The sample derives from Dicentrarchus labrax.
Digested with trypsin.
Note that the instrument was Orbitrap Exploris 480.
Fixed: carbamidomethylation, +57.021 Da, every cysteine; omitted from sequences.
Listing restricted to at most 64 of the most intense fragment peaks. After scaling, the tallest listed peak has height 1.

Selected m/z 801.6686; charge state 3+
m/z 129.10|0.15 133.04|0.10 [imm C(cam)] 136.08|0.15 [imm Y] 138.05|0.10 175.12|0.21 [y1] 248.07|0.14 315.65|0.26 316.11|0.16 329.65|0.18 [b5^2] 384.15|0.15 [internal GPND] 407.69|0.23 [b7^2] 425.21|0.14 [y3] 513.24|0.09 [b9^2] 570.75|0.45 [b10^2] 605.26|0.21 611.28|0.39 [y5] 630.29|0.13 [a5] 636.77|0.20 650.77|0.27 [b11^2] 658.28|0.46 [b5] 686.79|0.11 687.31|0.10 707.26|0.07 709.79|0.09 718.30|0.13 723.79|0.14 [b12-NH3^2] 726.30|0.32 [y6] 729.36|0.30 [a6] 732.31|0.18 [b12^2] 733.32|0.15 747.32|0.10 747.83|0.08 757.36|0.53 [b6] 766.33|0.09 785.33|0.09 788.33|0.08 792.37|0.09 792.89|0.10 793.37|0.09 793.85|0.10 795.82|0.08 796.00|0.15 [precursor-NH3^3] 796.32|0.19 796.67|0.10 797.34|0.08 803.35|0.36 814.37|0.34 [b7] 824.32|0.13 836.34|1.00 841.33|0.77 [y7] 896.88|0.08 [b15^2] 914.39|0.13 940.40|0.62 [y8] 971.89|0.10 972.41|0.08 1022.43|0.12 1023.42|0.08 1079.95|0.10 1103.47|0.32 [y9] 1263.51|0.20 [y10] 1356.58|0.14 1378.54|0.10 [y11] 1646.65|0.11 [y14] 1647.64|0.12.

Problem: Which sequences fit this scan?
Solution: GRFCHVGPNDCYVDDGESYR (high)

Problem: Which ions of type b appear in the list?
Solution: b5, b6, b7, b9, b10, b11, b12 and b15.

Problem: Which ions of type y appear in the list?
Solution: y1, y3, y5, y6, y7, y8, y9, y10, y11 and y14.